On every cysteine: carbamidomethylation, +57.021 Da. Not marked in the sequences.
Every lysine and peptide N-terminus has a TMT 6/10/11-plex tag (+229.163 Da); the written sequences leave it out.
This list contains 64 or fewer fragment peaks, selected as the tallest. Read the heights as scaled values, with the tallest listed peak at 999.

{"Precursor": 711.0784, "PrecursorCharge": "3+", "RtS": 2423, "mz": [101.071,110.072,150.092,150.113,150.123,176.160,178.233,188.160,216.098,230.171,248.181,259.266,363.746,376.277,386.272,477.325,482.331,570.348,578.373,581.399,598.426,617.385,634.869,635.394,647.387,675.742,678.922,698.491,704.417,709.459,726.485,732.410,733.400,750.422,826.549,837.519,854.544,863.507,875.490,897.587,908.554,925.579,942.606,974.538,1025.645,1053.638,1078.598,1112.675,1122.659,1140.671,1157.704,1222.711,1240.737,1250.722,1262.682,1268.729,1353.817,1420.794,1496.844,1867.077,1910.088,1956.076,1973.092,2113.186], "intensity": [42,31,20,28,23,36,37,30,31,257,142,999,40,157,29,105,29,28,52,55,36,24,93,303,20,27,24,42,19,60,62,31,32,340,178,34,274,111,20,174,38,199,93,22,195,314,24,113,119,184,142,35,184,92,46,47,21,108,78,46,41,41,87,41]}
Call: RLVQQAQSQLN[+0.9840]GTTK
Reliability: secure
Runners-up: none
Modified residues: deamidation on N11 | Precursor error: -1.4 ppm | Matched intensity: 66% | Cleavages seen: 13 of 14 | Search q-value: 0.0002 | From protein: Small, acid-soluble spore protein D (sspD, P04833) | Taxon: Bacillus subtilis | Neutral mass: 2130.213 Da
Matched peaks: y1 = 376.28 | y2 = 477.33 | y3 = 578.37 | y4 = 635.39 | y5 = 750.42 | y6 = 863.51 | y8 = 1078.60 | b1 = 386.27 | b3 = 598.43 | b4 = 726.49 | b4^2 = 363.75 | b5 = 854.54 | b6 = 925.58 | b7 = 1053.64 | b8 = 1140.67 | b9 = 1268.73 | b9^2 = 634.87 | b11 = 1496.84 | y4-H2O = 617.39 | y5-H2O = 732.41 | y5-NH3 = 733.40 | y7-NH3 = 974.54 | b2-NH3 = 482.33 | b3-NH3 = 581.40 | b4-NH3 = 709.46 | b5-NH3 = 837.52 | b6-NH3 = 908.55 | b8-H2O = 1122.66 | b9-H2O = 1250.72 | a4 = 698.49 | a5 = 826.55 | a6 = 897.59 | a7 = 1025.65 | a8 = 1112.68 | a9 = 1240.74 | QS internal = 216.10 | immonium Q = 101.07 | whole tag = 230.17

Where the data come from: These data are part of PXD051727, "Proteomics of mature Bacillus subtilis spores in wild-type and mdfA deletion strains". The analysed material came from Bacillus subtilis PY79. Conditions of this sample: strain: PY79; material: mature spores; extract: high pH reversed-phase peptide fraction; fraction: 5. Protease for the digest: trypsin. Tandem mass spectra were obtained on Orbitrap Fusion.